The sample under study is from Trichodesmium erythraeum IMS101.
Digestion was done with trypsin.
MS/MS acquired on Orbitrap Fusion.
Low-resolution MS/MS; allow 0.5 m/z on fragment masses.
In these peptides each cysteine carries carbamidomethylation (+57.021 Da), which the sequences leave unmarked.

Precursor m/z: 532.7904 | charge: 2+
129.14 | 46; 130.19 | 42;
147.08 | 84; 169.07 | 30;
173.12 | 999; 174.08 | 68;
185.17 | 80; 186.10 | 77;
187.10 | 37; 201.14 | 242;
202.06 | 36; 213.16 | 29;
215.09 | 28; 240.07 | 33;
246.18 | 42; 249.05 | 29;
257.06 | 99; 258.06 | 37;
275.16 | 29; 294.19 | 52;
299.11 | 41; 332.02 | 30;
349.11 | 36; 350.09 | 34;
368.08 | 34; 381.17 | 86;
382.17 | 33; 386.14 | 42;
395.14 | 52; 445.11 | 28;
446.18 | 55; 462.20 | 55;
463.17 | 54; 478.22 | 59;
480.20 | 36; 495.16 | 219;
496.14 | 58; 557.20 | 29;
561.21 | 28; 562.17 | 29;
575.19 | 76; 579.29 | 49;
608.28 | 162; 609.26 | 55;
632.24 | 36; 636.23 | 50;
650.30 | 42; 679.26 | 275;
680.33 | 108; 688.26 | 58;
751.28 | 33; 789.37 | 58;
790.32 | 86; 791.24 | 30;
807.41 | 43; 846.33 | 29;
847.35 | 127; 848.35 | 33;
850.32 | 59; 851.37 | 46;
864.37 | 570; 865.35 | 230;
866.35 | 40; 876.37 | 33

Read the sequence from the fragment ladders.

The neutral mass is 1063.566 Da for the 2+ precursor at m/z 532.7904.

y fragments, read from the C-terminus, starting with one water and one proton (19.018):
y1 147.08: +128.06 = K/Q
y2 294.19: +147.11 = F
y3 381.17: +86.98 = S
y4 495.16: +113.99 = N
y5 608.28: +113.12 = L/I
y6 679.26: +70.98 = A
y7 807.41: +128.15 = K/Q
y8 864.37: +56.96 = G
Going from the last y ion to the whole peptide (MH+): 200.20 = a gap that may be A + E, or L/I + S, or T + V (this step gives no order)

Take a proton (1.007) as the start and read the b series from the N-terminus:
b2 201.14: +200.13 = a gap that may be A + E, or L/I + S, or T + V (this step gives no order)
b4 386.14: +185.00 = a gap that may be A + N, or G + K/Q (this step gives no order)

That gives <200.13>G(K/Q)ALNSF(K/Q); these steps do not settle the rest. L = Leu or Ile.

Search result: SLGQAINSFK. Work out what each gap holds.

SL accounts for the 200.13 gap (calc. 200.116).
Peptide mass: 1063.566 Da (calculated).

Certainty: 0.99
Ion assignments: 147.08 = y1+, 294.19 = y2+, 381.17 = y3+, 495.16 = y4+, 608.28 = y5+, 679.26 = y6+, 807.41 = y7+, 864.37 = y8+, 201.14 = b2+, 386.14 = b4+, 129.14 = y1-H2O+, 478.22 = y4-NH3+, 789.37 = y7-H2O+, 790.32 = y7-NH3+, 846.33 = y8-H2O+, 847.35 = y8-NH3+, 240.07 = b3-H2O+, 368.08 = b4-H2O+, 173.12 = a2+, 496.14 = y4+ isotope, 609.26 = y5+ isotope, 680.33 = y6+ isotope, 791.24 = y7-NH3+ isotope, 848.35 = y8-NH3+ isotope, 865.35 = y8+ isotope